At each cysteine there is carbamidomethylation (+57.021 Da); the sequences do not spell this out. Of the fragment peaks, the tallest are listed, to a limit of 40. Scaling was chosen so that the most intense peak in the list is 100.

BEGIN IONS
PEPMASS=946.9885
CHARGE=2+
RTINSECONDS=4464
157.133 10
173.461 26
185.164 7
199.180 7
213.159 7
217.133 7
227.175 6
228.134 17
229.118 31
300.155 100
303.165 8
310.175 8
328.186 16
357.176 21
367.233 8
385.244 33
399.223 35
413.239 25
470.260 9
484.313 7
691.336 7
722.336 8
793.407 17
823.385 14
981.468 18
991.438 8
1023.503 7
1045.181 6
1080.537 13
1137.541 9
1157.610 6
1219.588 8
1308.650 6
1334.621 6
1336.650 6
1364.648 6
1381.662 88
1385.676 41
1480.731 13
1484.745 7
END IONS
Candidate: LDAIVPFNSLTSEDMLK [confident]
Modified residues: none
Formula: C84H137N19O28S
Calculated mass: 1891.9601 Da
Bond coverage: 8 of 16
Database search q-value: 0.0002
Precursor neutral mass: 1891.962 Da
Order not shown by the fragments: L1-D2, P6-F7, S9-L10, S12-K17
Annotation:
300.16,b3
1381.66,y12
399.22,int DAIV
385.24,a4
229.12,b2
413.24,b4
823.39,y7
1480.73,y13
1137.54,y10
722.34,y6
185.16,int IV-CO
691.34,y12++
213.16,int IV
1023.50,y9
1364.65,y12-NH3

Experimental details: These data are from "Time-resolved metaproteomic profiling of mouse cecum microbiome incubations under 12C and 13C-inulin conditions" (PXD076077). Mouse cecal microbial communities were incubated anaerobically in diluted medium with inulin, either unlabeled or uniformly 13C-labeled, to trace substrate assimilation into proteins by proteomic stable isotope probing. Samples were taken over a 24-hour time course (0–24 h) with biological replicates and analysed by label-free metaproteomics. Protease: trypsin. Spectra from Orbitrap Fusion, fragmentation method HCD.